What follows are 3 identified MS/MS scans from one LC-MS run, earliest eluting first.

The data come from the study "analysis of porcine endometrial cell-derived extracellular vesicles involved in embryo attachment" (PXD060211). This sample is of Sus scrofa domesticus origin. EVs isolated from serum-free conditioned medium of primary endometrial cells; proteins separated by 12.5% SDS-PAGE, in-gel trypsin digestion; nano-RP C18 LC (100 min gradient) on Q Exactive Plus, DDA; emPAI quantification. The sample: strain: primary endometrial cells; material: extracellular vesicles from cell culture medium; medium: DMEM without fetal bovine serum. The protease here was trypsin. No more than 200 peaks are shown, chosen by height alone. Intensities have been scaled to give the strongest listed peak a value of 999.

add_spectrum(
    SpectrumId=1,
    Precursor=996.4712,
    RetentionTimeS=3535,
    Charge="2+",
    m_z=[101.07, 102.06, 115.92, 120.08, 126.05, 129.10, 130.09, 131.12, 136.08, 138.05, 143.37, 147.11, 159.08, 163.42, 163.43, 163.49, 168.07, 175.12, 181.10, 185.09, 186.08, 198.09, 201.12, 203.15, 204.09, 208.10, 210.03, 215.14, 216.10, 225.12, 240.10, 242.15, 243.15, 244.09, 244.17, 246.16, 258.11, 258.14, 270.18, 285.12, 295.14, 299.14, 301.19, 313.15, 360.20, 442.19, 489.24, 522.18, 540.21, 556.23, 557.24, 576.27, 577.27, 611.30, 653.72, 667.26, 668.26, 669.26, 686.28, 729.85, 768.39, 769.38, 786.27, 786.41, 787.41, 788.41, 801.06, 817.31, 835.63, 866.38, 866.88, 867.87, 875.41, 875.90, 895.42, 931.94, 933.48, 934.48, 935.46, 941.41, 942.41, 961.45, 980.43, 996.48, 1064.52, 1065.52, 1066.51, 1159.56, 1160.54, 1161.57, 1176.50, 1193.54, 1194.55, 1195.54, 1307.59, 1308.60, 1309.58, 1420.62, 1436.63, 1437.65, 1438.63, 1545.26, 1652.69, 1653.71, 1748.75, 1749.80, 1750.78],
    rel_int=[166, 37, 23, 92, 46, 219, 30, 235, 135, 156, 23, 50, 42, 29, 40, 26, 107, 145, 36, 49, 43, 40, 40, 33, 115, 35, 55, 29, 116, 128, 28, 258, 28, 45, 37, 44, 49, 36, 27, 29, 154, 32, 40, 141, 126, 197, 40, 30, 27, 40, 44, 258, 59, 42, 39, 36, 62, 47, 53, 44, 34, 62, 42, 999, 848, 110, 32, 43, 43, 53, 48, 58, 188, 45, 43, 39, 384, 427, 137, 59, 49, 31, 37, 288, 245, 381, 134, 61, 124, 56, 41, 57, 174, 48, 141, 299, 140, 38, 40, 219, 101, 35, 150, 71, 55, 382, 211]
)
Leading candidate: LQPSQEN[+0.9840]EMFPISENAR picked at isotope +1
Match probability: 0.85
Alternative assignments: n/a
Calculated mass: 1989.9102 Da; Bonds covered: 13 of 16; Residues whose order the peaks leave open: L1-Q2, S4-Q5, P11-I12
Labelled peaks: 101.07 [imm Q], 102.06 [imm E], 120.08 [imm F], 175.12 [y(1)], 185.09 [internal PS], 198.09 [internal SQ-H2O], 201.12 [internal IS], 216.10 [internal SQ], 225.12 [b(2)-NH3], 240.10 [internal QE-H2O], 242.15 [b(2)], 243.15 [b(2) iso1], 244.09 [internal EN], 246.16 [y(2)], 258.11 [internal QE], 295.14 [internal QPS-H2O], 313.15 [internal QPS], 360.20 [y(3)], 442.19 [internal PSQE], 489.24 [y(4)], 576.27 [y(5)], 577.27 [y(5) iso1], 768.39 [y(7)-H2O], 769.38 [y(7)-NH3], 786.41 [y(7)], 787.41 [y(7) iso1], 788.41 [y(7) iso2], 866.38 [y(15)-H2O²⁺], 866.88 [y(15)-H2O²⁺ iso1], 875.41 [y(15)²⁺], 933.48 [y(8)], 934.48 [y(8) iso1], 1064.52 [y(9)], 1065.52 [y(9) iso1], 1193.54 [y(10)], 1194.55 [y(10) iso1], 1195.54 [y(10) iso2], 1308.60 [y(11)], 1420.62 [y(12)-NH3], 1437.65 [y(12)], 1652.69 [y(14)], 1749.80 [y(15)]

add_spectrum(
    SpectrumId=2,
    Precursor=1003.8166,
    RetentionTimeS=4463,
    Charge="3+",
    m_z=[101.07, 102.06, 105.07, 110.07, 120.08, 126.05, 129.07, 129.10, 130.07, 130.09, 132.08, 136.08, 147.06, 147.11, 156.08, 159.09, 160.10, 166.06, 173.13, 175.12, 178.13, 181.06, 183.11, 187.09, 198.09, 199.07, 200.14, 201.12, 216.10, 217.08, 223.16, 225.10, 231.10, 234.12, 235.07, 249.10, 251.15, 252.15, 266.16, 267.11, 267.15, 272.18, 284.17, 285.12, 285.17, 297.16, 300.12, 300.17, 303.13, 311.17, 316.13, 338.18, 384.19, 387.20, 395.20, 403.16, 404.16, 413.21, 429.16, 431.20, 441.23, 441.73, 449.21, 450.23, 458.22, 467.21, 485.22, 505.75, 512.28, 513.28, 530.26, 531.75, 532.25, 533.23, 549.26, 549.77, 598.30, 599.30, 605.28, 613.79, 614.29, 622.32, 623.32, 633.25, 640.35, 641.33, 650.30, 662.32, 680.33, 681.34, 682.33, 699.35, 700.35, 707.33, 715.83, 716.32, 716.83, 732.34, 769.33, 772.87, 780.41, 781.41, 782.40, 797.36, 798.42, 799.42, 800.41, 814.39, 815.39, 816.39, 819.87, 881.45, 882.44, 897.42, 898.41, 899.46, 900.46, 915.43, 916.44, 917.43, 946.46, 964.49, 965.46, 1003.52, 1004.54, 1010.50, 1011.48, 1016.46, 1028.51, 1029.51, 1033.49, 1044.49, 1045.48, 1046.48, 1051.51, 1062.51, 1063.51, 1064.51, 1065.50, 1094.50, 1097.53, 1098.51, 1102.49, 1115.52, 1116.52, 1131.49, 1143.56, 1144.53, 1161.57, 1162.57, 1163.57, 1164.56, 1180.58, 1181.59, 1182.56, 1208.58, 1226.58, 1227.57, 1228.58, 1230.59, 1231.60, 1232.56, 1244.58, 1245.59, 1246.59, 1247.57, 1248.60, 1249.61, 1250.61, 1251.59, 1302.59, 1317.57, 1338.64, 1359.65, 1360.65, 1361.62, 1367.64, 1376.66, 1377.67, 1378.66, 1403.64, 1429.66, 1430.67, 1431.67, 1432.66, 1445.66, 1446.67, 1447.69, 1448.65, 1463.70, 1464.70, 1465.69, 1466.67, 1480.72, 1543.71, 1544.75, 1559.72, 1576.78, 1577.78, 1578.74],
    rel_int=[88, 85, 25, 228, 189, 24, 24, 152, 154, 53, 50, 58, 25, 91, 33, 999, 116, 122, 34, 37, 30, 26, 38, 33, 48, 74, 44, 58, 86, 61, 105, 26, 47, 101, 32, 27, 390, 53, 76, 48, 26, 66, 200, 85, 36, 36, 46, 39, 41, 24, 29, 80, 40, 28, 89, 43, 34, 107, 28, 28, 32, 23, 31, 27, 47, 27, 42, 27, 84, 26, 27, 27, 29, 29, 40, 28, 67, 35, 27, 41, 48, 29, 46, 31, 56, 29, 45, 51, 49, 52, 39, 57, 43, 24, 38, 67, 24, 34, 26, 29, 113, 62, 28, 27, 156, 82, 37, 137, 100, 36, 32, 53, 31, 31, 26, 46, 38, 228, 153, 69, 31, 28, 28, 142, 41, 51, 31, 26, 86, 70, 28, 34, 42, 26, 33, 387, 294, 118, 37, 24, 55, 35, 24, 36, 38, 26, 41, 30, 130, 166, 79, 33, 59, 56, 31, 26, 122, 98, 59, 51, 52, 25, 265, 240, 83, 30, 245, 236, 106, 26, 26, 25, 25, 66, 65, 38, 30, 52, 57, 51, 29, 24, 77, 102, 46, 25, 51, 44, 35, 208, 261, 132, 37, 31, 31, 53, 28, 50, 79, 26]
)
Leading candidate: LHSM[+15.9949]LTVTESEWLSQSVFTC[+71.0371]QVEHK picked at isotope +3
Match probability: 0.90
Alternative assignments: n/a
Labelled peaks: 101.07 [imm Q], 102.06 [imm E], 110.07 [imm H], 120.08 [imm F], 129.10 [y(1)-H2O], 130.09 [y(1)-NH3], 147.11 [y(1)], 159.09 [imm W], 160.10 [imm W iso1], 173.13 [internal TV-CO], 183.11 [internal TV-H2O], 198.09 [internal SQ-H2O], 199.07 [internal ES-H2O], 201.12 [internal TV], 216.10 [internal SQ], 217.08 [internal ES], 223.16 [a(2)], 225.10 [internal HS], 231.10 [internal TE], 235.07 [internal SM[+15.9949]], 249.10 [internal EH-H2O], 251.15 [b(2)], 252.15 [b(2) iso1], 266.16 [y(2)-H2O], 267.11 [internal EH], 267.15 [y(2)-NH3], 272.18 [internal WL-CO], 284.17 [y(2)], 285.12 [internal SQS-H2O], 285.17 [y(2) iso1], 300.17 [internal WL], 303.13 [internal SQS], 316.13 [internal EW], 338.18 [b(3)], 387.20 [internal WLS], 395.20 [y(3)-H2O], 403.16 [internal SEW], 404.16 [internal TC[+71.0371]Q], 413.21 [y(3)], 441.23 [b(8)-H2O²⁺], 441.73 [b(8)-H2O²⁺ iso1], 449.21 [internal SM[+15.9949]LT], 450.23 [b(8)²⁺], 458.22 [y(7)²⁺], 467.21 [b(4)-H2O], 485.22 [b(4)], 505.75 [b(9)-H2O²⁺], 512.28 [y(4)], 513.28 [y(4) iso1], 531.75 [y(8)²⁺], 532.25 [y(8)²⁺ iso1], 549.26 [b(10)-H2O²⁺], 549.77 [b(10)-H2O²⁺ iso1], 598.30 [b(5)], 613.79 [b(11)-H2O²⁺], 614.29 [b(11)-H2O²⁺ iso1], 622.32 [y(5)-H2O], 623.32 [y(5)-NH3], 640.35 [y(5)], 681.34 [b(6)-H2O], 682.33 [b(6)-H2O iso1], 699.35 [b(6)], 700.35 [b(6) iso1], 715.83 [b(12)²⁺], 780.41 [b(7)-H2O], 781.41 [b(7)-H2O iso1], 797.36 [y(6)-NH3], 798.42 [b(7)], 799.42 [b(7) iso1], 814.39 [y(6)], 815.39 [y(6) iso1], 816.39 [y(6) iso2], 881.45 [b(8)-H2O], 897.42 [y(7)-H2O], 898.41 [y(7)-NH3], 899.46 [b(8)], 915.43 [y(7)], 916.44 [y(7) iso1], 917.43 [y(7) iso2], 946.46 [y(15)²⁺], 1010.50 [b(9)-H2O], 1028.51 [b(9)], 1029.51 [b(9) iso1], 1044.49 [y(8)-H2O], 1045.48 [y(8)-NH3], 1062.51 [y(8)], 1063.51 [y(8) iso1], 1064.51 [y(8) iso2], 1097.53 [b(10)-H2O], 1143.56 [y(9)-H2O], 1161.57 [y(9)], 1162.57 [y(9) iso1], 1163.57 [y(9) iso2], 1180.58 [b(11)-CH4SO], 1181.59 [b(11)-CH4SO iso1], 1226.58 [b(11)-H2O], 1227.57 [b(11)-H2O iso1], 1228.58 [b(11)-H2O iso2], 1230.59 [y(10)-H2O], 1231.60 [y(10)-H2O iso1], 1244.58 [b(11)], 1245.59 [b(11) iso1], 1246.59 [b(11) iso2], 1248.60 [y(10)], 1249.61 [y(10) iso1], 1250.61 [y(10) iso2], 1376.66 [y(11)], 1377.67 [y(11) iso1], 1378.66 [y(11) iso2], 1430.67 [b(12)], 1431.67 [b(12) iso1], 1432.66 [b(12) iso2], 1446.67 [y(12)-NH3], 1463.70 [y(12)], 1464.70 [y(12) iso1], 1465.69 [y(12) iso2], 1576.78 [y(13)], 1577.78 [y(13) iso1]

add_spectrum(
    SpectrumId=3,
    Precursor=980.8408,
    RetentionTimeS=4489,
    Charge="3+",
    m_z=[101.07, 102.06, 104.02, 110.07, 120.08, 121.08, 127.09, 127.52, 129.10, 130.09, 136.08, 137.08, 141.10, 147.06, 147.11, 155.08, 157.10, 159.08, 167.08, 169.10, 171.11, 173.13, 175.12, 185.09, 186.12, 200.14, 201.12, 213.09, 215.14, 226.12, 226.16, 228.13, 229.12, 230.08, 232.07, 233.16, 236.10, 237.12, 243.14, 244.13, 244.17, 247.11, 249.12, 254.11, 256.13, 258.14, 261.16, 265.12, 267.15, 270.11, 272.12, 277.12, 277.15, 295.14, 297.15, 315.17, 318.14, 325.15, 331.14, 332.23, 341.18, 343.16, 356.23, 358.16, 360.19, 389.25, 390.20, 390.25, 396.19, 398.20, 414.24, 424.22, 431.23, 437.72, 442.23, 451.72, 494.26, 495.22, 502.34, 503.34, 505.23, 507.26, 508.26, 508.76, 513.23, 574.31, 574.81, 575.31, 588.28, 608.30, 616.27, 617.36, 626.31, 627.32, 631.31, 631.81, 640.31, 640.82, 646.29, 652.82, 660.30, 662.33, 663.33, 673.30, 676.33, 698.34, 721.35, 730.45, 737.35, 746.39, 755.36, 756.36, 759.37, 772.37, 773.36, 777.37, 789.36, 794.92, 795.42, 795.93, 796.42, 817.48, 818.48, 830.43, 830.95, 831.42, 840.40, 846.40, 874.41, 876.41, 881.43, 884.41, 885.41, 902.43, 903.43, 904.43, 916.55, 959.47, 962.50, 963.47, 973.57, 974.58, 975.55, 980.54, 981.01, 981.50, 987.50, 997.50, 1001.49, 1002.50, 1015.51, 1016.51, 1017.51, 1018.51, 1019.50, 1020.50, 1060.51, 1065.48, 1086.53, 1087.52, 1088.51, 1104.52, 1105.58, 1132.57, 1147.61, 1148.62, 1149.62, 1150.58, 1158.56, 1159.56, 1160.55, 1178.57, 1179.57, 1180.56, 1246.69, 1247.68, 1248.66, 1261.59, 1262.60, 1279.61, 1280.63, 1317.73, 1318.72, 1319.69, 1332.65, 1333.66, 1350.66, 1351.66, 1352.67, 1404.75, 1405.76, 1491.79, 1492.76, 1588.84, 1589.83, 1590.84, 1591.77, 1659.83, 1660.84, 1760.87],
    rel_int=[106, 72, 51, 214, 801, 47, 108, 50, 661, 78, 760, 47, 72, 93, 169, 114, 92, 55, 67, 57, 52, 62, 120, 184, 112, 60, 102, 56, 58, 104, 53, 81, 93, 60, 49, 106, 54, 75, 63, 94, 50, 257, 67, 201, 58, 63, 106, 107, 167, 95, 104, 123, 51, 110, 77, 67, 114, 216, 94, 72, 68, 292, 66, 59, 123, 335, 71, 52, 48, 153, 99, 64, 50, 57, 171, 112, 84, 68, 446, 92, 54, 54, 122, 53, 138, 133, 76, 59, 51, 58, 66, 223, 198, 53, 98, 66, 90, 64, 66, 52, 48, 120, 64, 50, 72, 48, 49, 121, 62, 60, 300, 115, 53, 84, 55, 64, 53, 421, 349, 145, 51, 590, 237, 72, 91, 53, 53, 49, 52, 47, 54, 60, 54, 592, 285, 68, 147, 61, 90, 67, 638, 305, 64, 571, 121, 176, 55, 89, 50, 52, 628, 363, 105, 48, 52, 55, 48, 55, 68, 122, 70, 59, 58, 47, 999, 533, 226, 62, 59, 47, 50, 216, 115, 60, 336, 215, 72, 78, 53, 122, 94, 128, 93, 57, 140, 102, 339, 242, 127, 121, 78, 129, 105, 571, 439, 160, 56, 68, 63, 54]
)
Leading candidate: GPDKDIEFIYTAPSSAVC[+71.0371]GVSLDIGGKK picked at isotope +2
Match probability: 0.90
Alternative assignments: n/a
Labelled peaks: 102.06 [imm E], 120.08 [imm F], 121.08 [imm F iso1], 127.09 [a(2)], 129.10 [y(1)-H2O], 130.09 [y(1)-NH3], 136.08 [imm Y], 137.08 [imm Y iso1], 141.10 [internal AP-CO], 147.11 [y(1)], 155.08 [b(2)], 157.10 [internal GV], 159.08 [internal SA], 167.08 [internal PS-H2O], 169.10 [internal AP], 171.11 [internal AV], 173.13 [internal SL-CO], 185.09 [internal PS], 186.12 [internal GK], 201.12 [internal SL], 213.09 [internal PD], 228.13 [internal IGG], 229.12 [internal DI], 232.07 [internal C[+71.0371]G], 233.16 [internal FI-CO], 237.12 [internal YT-CO], 243.14 [internal GGK], 244.13 [internal DK], 247.11 [internal YT-H2O], 249.12 [internal EF-CO], 254.11 [internal PSS-H2O], 256.13 [internal APS], 258.14 [internal SAV], 261.16 [internal FI], 265.12 [internal YT], 270.11 [b(3)], 272.12 [internal PSS], 277.12 [internal EF], 277.15 [internal IY], 331.14 [internal VC[+71.0371]G], 332.23 [y(3)], 341.18 [internal PDK], 343.16 [internal APSS], 356.23 [internal IGGK], 358.16 [internal DIE], 389.25 [y(4)], 390.20 [internal IEF], 390.25 [y(4) iso1], 398.20 [b(4)], 442.23 [internal PSSAV], 451.72 [b(8)²⁺], 495.22 [b(5)-H2O], 502.34 [y(5)], 503.34 [y(5) iso1], 505.23 [internal DIEF], 508.26 [b(9)²⁺], 513.23 [b(5)], 574.31 [y(11)²⁺], 574.81 [y(11)²⁺ iso1], 608.30 [b(6)-H2O], 616.27 [internal PSSAVC[+71.0371]], 617.36 [y(6)], 626.31 [b(6)], 627.32 [b(6) iso1], 631.31 [b(11)-H2O²⁺], 631.81 [b(11)-H2O²⁺ iso1], 640.31 [b(11)²⁺], 640.82 [b(11)²⁺ iso1], 698.34 [internal PDKDIE], 730.45 [y(7)], 737.35 [b(7)-H2O], 746.39 [y(15)²⁺], 755.36 [b(7)], 756.36 [b(7) iso1], 794.92 [y(16)²⁺], 795.42 [y(16)²⁺ iso1], 795.93 [y(16)²⁺ iso2], 796.42 [y(16)²⁺ iso3], 817.48 [y(8)], 818.48 [y(8) iso1], 884.41 [b(8)-H2O], 885.41 [b(8)-H2O iso1], 902.43 [b(8)], 903.43 [b(8) iso1], 904.43 [b(8) iso2], 916.55 [y(9)], 962.50 [y(19)²⁺], 973.57 [y(10)], 974.58 [y(10) iso1], 997.50 [b(9)-H2O], 1015.51 [b(9)], 1016.51 [b(9) iso1], 1017.51 [b(9) iso2], 1018.51 [b(9) iso3], 1147.61 [y(11)], 1148.62 [y(11) iso1], 1149.62 [y(11) iso2], 1150.58 [a(10)], 1160.55 [b(10)-H2O], 1178.57 [b(10)], 1179.57 [b(10) iso1], 1246.69 [y(12)], 1247.68 [y(12) iso1], 1279.61 [b(11)], 1317.73 [y(13)], 1332.65 [b(26)²⁺], 1350.66 [b(12)], 1351.66 [b(12) iso1], 1352.67 [b(12) iso2], 1404.75 [y(14)], 1405.76 [y(14) iso1], 1491.79 [y(15)], 1588.84 [y(16)], 1589.83 [y(16) iso1], 1590.84 [y(16) iso2]